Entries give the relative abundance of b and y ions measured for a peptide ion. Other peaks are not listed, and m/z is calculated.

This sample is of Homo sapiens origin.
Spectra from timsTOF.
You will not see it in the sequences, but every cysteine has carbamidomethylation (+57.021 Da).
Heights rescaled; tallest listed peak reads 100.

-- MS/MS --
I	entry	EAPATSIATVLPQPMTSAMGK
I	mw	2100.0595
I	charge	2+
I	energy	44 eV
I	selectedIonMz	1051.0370
  557.257  37.8 <b6>
  670.341  30.2 <b7>
  741.378  63.9 <b8>
  822.385  40.3 <y8>
  842.425  21.0 <b9>
  941.494  34.4 <b10>
  1047.496  37.8 <y10>
  1054.578  24.4 <b11>
  1160.580  69.7 <y11>
  1259.649  29.4 <y12>
  1279.689  42.8 <b13>
  1360.696  100.0 <y13>
  1431.733  30.2 <y14>

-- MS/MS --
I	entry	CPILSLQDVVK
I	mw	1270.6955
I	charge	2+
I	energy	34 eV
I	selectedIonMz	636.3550
  258.091  76.6 <b2>
  371.175  100.0 <b3>
  701.419  46.7 <y6>
  788.451  80.4 <y7>
  901.535  65.4 <y8>
  927.460  65.4 <b8>
  1014.619  59.8 <y9>
  1026.529  66.4 <b9>

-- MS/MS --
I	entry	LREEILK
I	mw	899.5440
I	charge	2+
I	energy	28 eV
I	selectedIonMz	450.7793
  260.197  7.8 <y2>
  270.192  14.3 <b2>
  373.281  12.0 <y3>
  399.235  13.6 <b3>
  528.278  41.2 <b4>
  631.366  14.3 <y5>
  641.362  100.0 <b5>
  754.446  37.0 <b6>
  787.467  16.7 <y6>

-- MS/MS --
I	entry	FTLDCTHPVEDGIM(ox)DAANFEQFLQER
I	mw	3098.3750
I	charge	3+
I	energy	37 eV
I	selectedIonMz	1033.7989
  304.162  42.3 <y2>
  410.719  49.7 <y6++>
  432.220  57.0 <y3>
  477.234  35.6 <b4>
  545.304  54.6 <y4>
  605.796  36.2 <y9++>
  641.315  27.0 <y10++>
  692.373  23.9 <y5>
  734.347  54.0 <y12++>
  743.338  47.9 <b13++>
  807.865  36.8 <y13++>
  816.855  70.6 <b14++>
  820.431  22.7 <y6>
  874.369  78.5 <b15++>
  875.372  55.2 <b7>
  892.917  59.5 <y15++>
  909.887  43.6 <b16++>
  945.406  51.5 <b17++>
  949.474  61.3 <y7>
  1002.427  25.8 <b18++>
  1014.952  42.3 <y17++>
  1071.493  17.8 <b9>
  1075.962  41.7 <b19++>
  1096.542  54.6 <y8>
  1113.013  28.8 <y19++>
  1140.483  35.6 <b20++>
  1200.535  41.1 <b10>
  1204.512  100.0 <b21++>
  1210.585  52.8 <y9>
  1278.046  33.1 <b22++>
  1281.622  27.0 <y10>
  1315.562  28.2 <b11>
  1334.588  56.4 <b23++>
  1352.659  35.6 <y11>
  1372.584  29.4 <b12>
  1398.618  44.2 <b24++>
  1463.139  38.0 <b25++>
  1485.668  23.3 <b13>
  1614.722  36.2 <y13>